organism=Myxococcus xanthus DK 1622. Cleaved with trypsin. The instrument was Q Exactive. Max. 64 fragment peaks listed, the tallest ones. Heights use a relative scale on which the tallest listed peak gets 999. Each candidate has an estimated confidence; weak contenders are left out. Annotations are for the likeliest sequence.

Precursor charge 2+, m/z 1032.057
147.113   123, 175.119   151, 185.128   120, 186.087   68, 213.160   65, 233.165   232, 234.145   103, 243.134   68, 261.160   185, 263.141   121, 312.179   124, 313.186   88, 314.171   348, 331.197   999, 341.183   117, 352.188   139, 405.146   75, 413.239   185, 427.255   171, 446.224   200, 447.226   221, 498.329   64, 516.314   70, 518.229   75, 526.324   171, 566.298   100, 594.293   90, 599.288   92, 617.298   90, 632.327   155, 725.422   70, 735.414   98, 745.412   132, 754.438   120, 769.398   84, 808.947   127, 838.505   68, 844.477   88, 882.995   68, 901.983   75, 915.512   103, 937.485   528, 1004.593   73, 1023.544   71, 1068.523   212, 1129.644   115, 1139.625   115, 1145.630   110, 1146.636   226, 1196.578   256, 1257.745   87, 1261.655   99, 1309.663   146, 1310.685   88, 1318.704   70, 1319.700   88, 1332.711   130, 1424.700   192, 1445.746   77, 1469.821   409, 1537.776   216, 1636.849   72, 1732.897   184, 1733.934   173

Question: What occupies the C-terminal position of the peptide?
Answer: Lysine, i.e. K.

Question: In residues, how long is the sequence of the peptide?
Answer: It contains 19 residues.

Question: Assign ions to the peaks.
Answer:
- 147.113: y1
- 234.145: y2
- 331.197: y3
- 446.224: y4
- 632.327: y6
- 745.412: y7
- 844.477: y8
- 915.512: y9
- 1129.644: y11
- 1257.745: y12
- 1469.821: y14
- 735.414: y14(2+)
- 808.947: y15(2+)
- 901.983: y17(2+)
- 261.160: b2
- 447.226: b4
- 594.293: b5
- 1318.704: b12
- 1732.897: b16
- 313.186: y3-18
- 314.171: y3-17
- 233.165: a2
- 566.298: a5
- 1023.544: prec-17(2+)
- 185.128: int LA
- 213.160: int VL
- 341.183: int PDK
- 1319.700: b12 iso1

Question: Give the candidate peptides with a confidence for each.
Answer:
1. FLADFPDKTLAVLSVDPSK (99%)

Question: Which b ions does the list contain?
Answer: b2, b4, b5, b12 and b16.

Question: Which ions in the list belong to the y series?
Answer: y1, y2, y3, y4, y6, y7, y8, y9, y11, y12, y14, y15 and y17.